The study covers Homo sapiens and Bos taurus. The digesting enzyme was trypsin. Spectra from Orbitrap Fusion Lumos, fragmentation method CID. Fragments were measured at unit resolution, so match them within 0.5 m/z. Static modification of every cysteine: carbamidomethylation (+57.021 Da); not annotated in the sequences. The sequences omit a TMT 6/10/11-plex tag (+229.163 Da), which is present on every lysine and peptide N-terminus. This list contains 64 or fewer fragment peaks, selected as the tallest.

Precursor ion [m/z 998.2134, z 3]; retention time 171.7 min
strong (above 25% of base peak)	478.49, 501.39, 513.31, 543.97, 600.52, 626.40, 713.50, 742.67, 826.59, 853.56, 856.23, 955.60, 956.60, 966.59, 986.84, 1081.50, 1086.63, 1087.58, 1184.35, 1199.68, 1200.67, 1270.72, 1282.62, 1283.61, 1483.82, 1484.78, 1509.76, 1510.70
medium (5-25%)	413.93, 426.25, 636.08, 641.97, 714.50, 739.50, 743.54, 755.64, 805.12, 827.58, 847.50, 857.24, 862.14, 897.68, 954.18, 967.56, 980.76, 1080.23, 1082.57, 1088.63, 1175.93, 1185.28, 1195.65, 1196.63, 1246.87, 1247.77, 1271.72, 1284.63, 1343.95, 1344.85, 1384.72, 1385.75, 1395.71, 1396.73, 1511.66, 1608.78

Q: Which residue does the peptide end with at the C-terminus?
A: Arginine, written R.

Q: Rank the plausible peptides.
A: {"GVDVIIEMLANVNLSNDLNLLSHGGR": "strong, 90%"}

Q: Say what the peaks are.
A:
426.25	y4
513.31	y5
626.40	y6
739.50	y7
853.56	y8
966.59	y9
1081.50	y10
1195.65	y11
1282.62	y12
641.97	y12^2
1395.71	y13
1509.76	y14
755.64	y14^2
1608.78	y15
805.12	y15^2
862.14	y16^2
897.68	y17^2
954.18	y18^2
1246.87	y23^2
501.39	b3
713.50	b5
826.59	b6
413.93	b6^2
955.60	b7
478.49	b7^2
1086.63	b8
1199.68	b9
1270.72	b10
1384.72	b11
1483.82	b12
856.23	b14^2
1184.35	b20^2
1343.95	b23-H2O^2
600.52	b4 or b9^2
714.50	b5 iso1
827.58	b6 iso1
967.56	y9 iso1
1082.57	y10 iso1
1087.58	b8 iso1
1196.63	y11 iso1
1200.67	b9 iso1
1271.72	b10 iso1
1283.61	y12 iso1
1385.75	b11 iso1
1396.73	y13 iso1
1484.78	b12 iso1
1510.70	y14 iso1

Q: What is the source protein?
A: Zeta-crystallin (CRYZ, O97764, Bos taurus), residues 217 to 242.